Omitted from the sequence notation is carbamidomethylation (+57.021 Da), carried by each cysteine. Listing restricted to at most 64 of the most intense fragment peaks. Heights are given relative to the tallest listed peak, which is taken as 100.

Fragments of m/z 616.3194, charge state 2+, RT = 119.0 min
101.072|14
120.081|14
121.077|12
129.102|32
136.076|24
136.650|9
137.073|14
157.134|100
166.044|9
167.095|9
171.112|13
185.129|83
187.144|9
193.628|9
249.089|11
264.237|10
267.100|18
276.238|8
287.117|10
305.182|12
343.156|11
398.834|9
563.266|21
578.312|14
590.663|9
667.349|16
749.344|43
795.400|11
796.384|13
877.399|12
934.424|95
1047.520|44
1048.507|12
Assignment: ALLGQWEESAK
Conf.: near certain, 99%
Mods: none
Monoisotopic mass: 1230.6245 Da
Bond coverage: 6 of 10
Source protein: STI1 domain-containing protein (LOC112272981, A0A7I4C320)
Residues: 223-233
Protein's organism: Physcomitrium patens
Measured neutral mass: 1230.624 Da
Peak annotations: y(3) at 305.18, y(5) at 563.27, y(6) at 749.34, y(7) at 877.40, y(8) at 934.42, y(9) at 1047.52, b(2) at 185.13, y(1)-H2O at 129.10, a(2) at 157.13, internal LG at 171.11, imm Q at 101.07

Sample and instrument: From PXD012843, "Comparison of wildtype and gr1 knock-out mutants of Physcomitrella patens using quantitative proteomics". Sample: Physcomitrium patens. Recorded for this sample: material: protonema; treatment: high light; time: 1 h; mixed genotypes: wild type background (plastid roGFP2 sensor line) and gr1 knockout. Digestion: trypsin. Instrument and fragmentation method: Q Exactive, HCD.